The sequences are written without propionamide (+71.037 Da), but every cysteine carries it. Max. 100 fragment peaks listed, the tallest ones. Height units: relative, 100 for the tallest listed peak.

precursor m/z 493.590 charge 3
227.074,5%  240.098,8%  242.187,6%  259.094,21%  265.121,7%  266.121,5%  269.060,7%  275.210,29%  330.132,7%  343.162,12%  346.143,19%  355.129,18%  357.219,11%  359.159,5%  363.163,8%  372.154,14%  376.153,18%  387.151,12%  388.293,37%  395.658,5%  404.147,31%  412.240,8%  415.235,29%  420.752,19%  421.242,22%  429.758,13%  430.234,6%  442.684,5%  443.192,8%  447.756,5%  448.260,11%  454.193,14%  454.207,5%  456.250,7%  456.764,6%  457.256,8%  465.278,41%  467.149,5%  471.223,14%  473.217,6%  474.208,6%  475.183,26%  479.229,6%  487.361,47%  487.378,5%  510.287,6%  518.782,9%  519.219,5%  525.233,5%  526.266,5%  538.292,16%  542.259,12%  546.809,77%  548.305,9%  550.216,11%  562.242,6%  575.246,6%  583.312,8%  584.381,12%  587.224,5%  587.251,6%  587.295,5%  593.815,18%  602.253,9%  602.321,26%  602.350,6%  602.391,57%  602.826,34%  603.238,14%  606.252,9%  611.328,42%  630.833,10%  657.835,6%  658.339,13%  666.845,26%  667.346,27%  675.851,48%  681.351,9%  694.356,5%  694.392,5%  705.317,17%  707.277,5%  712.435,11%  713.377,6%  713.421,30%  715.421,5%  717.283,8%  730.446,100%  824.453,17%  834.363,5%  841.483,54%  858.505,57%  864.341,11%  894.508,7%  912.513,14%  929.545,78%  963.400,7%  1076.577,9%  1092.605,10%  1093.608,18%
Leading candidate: GAEEYAQQDVLKK - 0.99
Modifications: none
Formula: C64H103N17O23
Explained intensity: 66%
Bonds covered: 10 of 12
Neutral mass: 1477.748 Da
Cleavage: one end was not made by the enzyme
Assigned peaks:
| m/z | ion |
|---|---|
| 240.098 | b3-H2O |
| 242.187 | LK internal |
| 259.094 | EE internal |
| 275.210 | y2 |
| 330.132 | AEE internal |
| 343.162 | QDV internal |
| 357.219 | y6-NH3^2+ |
| 359.159 | a4 |
| 372.154 | QQD internal |
| 387.151 | b4 |
| 388.293 | y3 |
| 420.752 | y7-H2O^2+ |
| 421.242 | y7-NH3^2+ |
| 429.758 | y7^2+ |
| 443.192 | AQQD internal |
| 456.250 | QDVL internal |
| 456.764 | y8-NH3^2+ |
| 465.278 | y8^2+ |
| 471.223 | QQDV internal |
| 487.361 | y4 |
| 538.292 | y9-NH3^2+ |
| 546.809 | y9^2+ |
| 550.216 | b5 |
| 584.381 | y5-H2O |
| 602.321 | y10-H2O^2+ |
| 602.391 | y5 |
| 602.826 | y10-H2O^2+ isotope |
| 603.238 | b6-H2O |
| 611.328 | y10^2+ |
| 666.845 | y11-H2O^2+ |
| 667.346 | y11-NH3^2+ |
| 675.851 | y11^2+ |
| 712.435 | y6-H2O |
| 713.421 | y6-NH3 |
| 730.446 | y6 |
| 841.483 | y7-NH3 |
| 858.505 | y7 |
| 912.513 | y8-NH3 |
| 929.545 | y8 |
| 1092.605 | y9 |

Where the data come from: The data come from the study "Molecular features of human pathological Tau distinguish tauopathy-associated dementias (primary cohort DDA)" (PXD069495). Sample origin: Homo sapiens. Experimental condition: material: cerebral cortex; clinical group: Alzheimer disease; extract: sarkosyl-insoluble fraction. Protease for the digest: trypsin. Instrument for these spectra: timsTOF Pro.